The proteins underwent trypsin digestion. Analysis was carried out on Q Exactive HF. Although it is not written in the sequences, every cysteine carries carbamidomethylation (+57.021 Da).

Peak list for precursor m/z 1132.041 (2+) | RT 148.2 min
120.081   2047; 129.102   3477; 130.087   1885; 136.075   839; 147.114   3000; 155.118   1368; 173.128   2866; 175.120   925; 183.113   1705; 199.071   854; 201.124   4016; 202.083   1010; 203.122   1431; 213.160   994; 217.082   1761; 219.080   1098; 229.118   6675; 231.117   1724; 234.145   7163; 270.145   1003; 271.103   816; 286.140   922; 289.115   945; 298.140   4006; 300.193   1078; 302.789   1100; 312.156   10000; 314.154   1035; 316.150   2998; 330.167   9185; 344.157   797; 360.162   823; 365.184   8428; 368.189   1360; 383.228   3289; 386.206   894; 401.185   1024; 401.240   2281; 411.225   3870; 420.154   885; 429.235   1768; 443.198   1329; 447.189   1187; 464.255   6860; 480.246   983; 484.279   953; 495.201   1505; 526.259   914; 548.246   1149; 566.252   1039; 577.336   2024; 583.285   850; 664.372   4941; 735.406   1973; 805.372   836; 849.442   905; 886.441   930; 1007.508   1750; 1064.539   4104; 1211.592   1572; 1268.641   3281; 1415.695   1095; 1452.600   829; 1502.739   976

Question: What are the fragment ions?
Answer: y1 = 147.11, y2 = 234.15, y3 = 365.18, y4 = 464.26, y5 = 577.34, y6 = 664.37, y7 = 735.41, y8 = 849.44, y10 = 1007.51, y11 = 1064.54, y12 = 1211.59, y13 = 1268.64, y14 = 1415.70, y15 = 1502.74, b2 = 229.12, b3 = 330.17, b4 = 429.24, y1-H2O = 129.10, y1-NH3 = 130.09, b3-H2O = 312.16, b4-H2O = 411.23, a2 = 201.12, a4 = 401.24, DT-H2O internal = 199.07, SN internal = 202.08, VM-CO internal = 203.12, LV internal = 213.16, DT internal = 217.08, MS internal = 219.08, VM internal = 231.12, SNS-H2O internal = 271.10, SNS internal = 289.12, DTV-H2O internal = 298.14, SLV internal = 300.19, DTV internal = 316.15, GTNA internal = 344.16, NASL internal = 386.21, MSNS internal = 420.15, DTVM internal = 447.19, imm F = 120.08

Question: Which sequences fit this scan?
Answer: LDTVMSNSFGFGGTNASLVMSK (0.99)